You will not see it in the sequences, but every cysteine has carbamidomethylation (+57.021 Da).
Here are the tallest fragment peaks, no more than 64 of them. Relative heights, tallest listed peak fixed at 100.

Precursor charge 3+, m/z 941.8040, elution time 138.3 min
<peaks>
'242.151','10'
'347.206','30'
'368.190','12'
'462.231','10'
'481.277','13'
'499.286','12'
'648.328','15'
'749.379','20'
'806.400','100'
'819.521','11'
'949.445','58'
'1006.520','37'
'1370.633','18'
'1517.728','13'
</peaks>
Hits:
* LNASLIQVSPPDAFGFCSLGTSVDTAR: 90%
Modified residues: only the fixed ones
Formula: C123H195N33O41S
Theoretical neutral mass: 2822.3909 Da
Explained intensity: 97%
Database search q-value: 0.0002
Protein match: Acetyl-CoA hydrolase (acer-1, Q18599)
Residues: 147-173
Protein's organism: Caenorhabditis elegans
Measured neutral mass: 2822.390 Da
Residues whose order the peaks leave open: L1-L5, I6-S9, P10-A13, G15-C17, S18-L19, S22-V23, T25-R27
Peak labels: 242.151 int. IQ | 347.206 y3 | 368.190 b4-H2O | 462.231 y4 | 481.277 b5-H2O | 499.286 b5 | 648.328 y6 | 749.379 y7 | 806.400 y8 | 949.445 y18++ | 1006.520 y10 | 1370.633 y13 | 1517.728 y14

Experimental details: Sample organism: Caenorhabditis elegans. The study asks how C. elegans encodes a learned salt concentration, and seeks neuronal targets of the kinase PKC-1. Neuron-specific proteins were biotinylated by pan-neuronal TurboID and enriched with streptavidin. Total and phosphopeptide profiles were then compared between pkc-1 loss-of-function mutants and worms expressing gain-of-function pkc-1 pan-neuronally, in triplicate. Recorded for this sample: material: whole animals, neuronal proteins labelled by TurboID; genotype: pkc-1(nj3) loss of function; pan-neuronal TurboID; time: young adult; extract: streptavidin-enriched proteins, total peptides. Cleaved with trypsin. MS2 spectra: HCD, acquired on Q Exactive HF.